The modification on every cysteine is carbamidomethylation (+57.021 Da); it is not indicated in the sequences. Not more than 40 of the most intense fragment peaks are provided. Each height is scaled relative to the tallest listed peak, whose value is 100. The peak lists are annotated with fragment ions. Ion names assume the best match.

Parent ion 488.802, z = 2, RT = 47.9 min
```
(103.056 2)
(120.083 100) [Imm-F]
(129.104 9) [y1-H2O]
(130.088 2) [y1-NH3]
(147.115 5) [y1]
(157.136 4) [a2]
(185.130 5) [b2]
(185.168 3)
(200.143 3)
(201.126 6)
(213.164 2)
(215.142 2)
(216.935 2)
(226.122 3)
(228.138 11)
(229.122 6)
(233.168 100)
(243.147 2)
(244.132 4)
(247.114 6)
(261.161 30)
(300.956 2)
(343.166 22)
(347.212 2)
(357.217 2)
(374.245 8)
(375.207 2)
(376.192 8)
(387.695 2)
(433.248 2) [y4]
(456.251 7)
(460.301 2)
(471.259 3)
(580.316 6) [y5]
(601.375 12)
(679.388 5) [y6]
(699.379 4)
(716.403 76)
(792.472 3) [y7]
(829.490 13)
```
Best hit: LAIVFANTK (prob. 80%); LAIVFATNK (prob. 10%)
Two adjacent residues could be the other way round.

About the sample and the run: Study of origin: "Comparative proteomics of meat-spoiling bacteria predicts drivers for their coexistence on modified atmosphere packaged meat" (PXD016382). Digestion enzyme: trypsin. For these measurements the instrument was Q Exactive HF-X and fragmentation was done by HCD.